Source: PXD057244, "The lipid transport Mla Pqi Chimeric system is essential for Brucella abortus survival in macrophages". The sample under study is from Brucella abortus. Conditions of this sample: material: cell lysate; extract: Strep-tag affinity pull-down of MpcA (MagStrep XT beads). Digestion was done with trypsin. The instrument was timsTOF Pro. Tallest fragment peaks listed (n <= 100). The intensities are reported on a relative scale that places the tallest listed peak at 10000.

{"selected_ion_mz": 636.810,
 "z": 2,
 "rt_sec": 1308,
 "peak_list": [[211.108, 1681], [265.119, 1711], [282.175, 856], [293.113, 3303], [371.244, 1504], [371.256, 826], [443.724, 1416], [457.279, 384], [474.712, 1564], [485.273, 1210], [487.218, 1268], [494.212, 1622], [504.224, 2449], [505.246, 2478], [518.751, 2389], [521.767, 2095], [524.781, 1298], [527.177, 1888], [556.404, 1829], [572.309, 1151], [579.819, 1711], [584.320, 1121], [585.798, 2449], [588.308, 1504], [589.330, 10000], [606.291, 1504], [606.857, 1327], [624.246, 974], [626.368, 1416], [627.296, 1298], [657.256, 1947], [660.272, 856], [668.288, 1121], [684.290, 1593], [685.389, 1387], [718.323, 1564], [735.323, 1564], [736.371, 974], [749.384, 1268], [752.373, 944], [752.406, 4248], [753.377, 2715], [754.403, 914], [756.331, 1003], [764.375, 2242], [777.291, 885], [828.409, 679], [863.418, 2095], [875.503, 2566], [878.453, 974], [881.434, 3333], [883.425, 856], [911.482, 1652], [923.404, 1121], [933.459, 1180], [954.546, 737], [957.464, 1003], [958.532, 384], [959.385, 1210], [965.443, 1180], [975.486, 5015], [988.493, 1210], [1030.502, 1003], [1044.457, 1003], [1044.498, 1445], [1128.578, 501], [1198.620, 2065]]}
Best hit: EVYEYSNQLK (90%)
Modifications: none
Elemental formula: C57H85N13O20
Calculated monoisotopic mass: 1271.6034 Da
Explained intensity: 20%
Cleavages seen: 3 of 9
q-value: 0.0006
From protein: 2-isopropylmalate synthase (leuA, Q57BV2)
Protein positions: 327-336
Taxon: Brucella abortus
Observed mass: 1271.605 Da
Marked peaks: y(5)+ 589.33; y(7)+ 881.43; y(7)-H2O+ 863.42; b(2)-H2O+ 211.11; b(5)+ 684.29; y(8)+ 1044.50; y(4)-NH3+ 485.27; y(5)-NH3+ 572.31